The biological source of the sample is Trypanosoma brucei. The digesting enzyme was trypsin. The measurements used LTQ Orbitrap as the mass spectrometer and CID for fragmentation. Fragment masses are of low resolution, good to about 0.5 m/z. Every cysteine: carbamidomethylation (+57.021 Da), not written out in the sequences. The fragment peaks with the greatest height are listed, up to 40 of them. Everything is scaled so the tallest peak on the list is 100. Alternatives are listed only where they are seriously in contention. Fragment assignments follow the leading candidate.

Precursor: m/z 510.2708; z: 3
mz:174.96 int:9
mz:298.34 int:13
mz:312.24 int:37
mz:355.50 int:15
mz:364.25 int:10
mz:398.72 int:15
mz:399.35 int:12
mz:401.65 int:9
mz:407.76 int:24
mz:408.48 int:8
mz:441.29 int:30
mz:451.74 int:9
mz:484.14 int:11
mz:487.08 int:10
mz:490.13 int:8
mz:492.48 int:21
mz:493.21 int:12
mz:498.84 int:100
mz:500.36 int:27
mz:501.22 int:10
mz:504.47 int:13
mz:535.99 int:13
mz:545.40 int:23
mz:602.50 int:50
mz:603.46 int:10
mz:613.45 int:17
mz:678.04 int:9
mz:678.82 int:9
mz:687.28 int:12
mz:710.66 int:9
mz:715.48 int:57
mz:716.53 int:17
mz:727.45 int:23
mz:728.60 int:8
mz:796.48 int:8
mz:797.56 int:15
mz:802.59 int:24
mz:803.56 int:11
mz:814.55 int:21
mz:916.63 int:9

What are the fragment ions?
312.24	y2
441.29	y3
727.45	y6
364.25	y6^2+
814.55	y7
407.76	y7^2+
687.28	y13^2+
545.40	b5
602.50	b6
715.48	b7
802.59	b8
916.63	b9
796.48	y7-18
500.36	b10-18^2+
535.99	b11-18^2+
613.45	y5 or y12^2+
678.04	b13^2+ or y13-18^2+
504.47	p-18^3+
603.46	b6 13C
716.53	b7 13C
728.60	y6 13C
803.56	b8 13C

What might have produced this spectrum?
#1 RFAGIGLSNTAEHR, probability 0.99